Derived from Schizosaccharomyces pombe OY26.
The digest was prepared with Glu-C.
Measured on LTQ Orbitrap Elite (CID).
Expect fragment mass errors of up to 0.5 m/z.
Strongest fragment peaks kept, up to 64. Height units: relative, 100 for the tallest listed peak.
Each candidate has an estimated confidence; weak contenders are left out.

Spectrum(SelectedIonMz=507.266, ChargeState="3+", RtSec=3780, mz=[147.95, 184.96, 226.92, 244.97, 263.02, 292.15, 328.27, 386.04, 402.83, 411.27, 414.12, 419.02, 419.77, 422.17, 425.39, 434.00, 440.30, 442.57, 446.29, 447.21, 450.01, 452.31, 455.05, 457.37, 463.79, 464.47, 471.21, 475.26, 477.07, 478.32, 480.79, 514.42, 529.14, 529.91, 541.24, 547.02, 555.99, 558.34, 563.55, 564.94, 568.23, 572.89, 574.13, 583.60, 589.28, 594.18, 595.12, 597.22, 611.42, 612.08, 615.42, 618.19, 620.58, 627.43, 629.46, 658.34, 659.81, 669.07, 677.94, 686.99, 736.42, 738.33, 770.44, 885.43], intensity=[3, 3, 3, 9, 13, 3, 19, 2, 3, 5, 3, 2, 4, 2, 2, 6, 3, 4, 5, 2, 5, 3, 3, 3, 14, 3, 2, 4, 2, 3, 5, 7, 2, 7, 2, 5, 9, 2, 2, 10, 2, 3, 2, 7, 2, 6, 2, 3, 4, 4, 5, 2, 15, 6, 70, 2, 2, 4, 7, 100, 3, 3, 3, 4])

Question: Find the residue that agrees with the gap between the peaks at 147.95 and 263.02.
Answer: The separation is 115.07, consistent with aspartate (D) at residue mass 115.03.

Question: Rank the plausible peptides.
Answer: GKSLKLDAITTEDE (99%)

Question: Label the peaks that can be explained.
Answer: 147.95 [y1], 263.02 [y2], 594.18 [y5], 627.43 [b6], 463.79 [b9(2+)], 564.94 [b11(2+)], 629.46 [b12(2+)], 686.99 [b13(2+)], 555.99 [b11-H2O(2+)], 620.58 [b12-H2O(2+)], 244.97 [y2-H2O or a3], 595.12 [y5 iso1]

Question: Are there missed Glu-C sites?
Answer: Missed cleavages: 1; C-terminal to E12.

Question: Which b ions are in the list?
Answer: b6, b9, b11, b12 and b13.